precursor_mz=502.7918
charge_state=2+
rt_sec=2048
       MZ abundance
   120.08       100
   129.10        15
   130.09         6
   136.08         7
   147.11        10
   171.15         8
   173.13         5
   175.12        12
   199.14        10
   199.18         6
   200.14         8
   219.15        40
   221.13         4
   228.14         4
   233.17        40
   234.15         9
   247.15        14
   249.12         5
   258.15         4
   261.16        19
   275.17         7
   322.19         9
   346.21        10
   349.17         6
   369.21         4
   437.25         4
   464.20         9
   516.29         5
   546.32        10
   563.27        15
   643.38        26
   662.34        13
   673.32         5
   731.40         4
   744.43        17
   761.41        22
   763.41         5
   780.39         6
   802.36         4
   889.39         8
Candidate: LFTPSLAQK - confident, 99%
Modified residues: none
Formula: C47H77N11O13
Calculated mass: 1003.5702 Da
Precursor mass error: -1.2 ppm
Intensity explained: 56%
Cleavages seen: 6 of 8
Labelled peaks: 120.08 [F immonium] | 129.10 [y1-H2O+] | 130.09 [y1-NH3+] | 147.11 [y1+] | 221.13 [internal FT-CO] | 233.17 [a2+] | 249.12 [internal FT] | 258.15 [y2-NH3+] | 261.16 [b2+] | 275.17 [y2+] | 322.19 [y6++] | 346.21 [y3+] | 437.25 [y8-H2O++] | 546.32 [y5+] | 643.38 [y6+] | 744.43 [y7+]

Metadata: Enzyme: trypsin. Acquired with HCD fragmentation.